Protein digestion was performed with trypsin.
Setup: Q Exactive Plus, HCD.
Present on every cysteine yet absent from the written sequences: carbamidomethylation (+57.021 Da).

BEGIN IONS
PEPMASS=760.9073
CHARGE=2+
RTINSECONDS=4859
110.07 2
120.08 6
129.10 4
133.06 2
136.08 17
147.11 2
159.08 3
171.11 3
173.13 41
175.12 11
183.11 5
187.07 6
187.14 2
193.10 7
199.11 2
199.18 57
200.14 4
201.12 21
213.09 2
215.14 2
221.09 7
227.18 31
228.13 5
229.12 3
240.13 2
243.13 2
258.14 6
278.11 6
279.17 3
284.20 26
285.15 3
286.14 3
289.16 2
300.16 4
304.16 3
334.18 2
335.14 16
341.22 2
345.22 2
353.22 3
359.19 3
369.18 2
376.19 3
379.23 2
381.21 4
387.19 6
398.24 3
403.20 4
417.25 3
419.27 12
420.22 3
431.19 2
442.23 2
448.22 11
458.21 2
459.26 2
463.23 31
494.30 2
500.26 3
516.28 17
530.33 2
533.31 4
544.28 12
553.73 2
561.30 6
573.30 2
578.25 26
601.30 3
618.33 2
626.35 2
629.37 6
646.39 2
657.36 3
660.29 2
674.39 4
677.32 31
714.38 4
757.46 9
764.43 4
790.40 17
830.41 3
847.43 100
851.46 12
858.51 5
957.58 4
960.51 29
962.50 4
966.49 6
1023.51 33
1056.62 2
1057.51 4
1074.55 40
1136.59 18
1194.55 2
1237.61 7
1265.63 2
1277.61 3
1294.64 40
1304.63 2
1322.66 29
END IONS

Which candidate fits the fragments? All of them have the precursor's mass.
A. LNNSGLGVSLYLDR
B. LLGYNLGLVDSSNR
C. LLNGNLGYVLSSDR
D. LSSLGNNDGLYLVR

Answer: B

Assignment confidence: very high, 99%
Assigned peaks: 847.43 is y8, 199.18 is a2, 1074.55 is y10, 1294.64 is y12, 463.23 is y4, 227.18 is b2, 677.32 is y6, 960.51 is y9, 578.25 is y5, 284.20 is b3, 790.40 is y7, 136.08 is immonium Y, 335.14 is internal GYN, 544.28 is b5-17, 448.22 is internal LGYN, 175.12 is y1, 193.10 is internal GY-28, 221.09 is internal GY, 1237.61 is y11, 561.30 is b5, 278.11 is internal YN, 228.13 is internal NL, 714.38 is b7-17, 533.31 is a5, 200.14 is internal NL-28, 1277.61 is y12-17, 171.11 is internal LG, 398.24 is internal NLGL, 285.15 is internal NLG, 830.41 is y8-17, 376.19 is y3, 657.36 is b6-17, 289.16 is y2, 660.29 is y6-17, 334.18 is internal LGY
Probably co-isolated: TVGELGDSSFLLER (2+, m/z 761.89): 201.12 is b2, 258.14 is b3, 304.16 is y2, 387.19 is b4, 417.25 is y3, 530.33 is y4, 764.43 is y6, 851.46 is y7, 966.49 is y8, 1023.51 is y9, 1136.59 is y10, 1265.63 is y11, 1322.66 is y12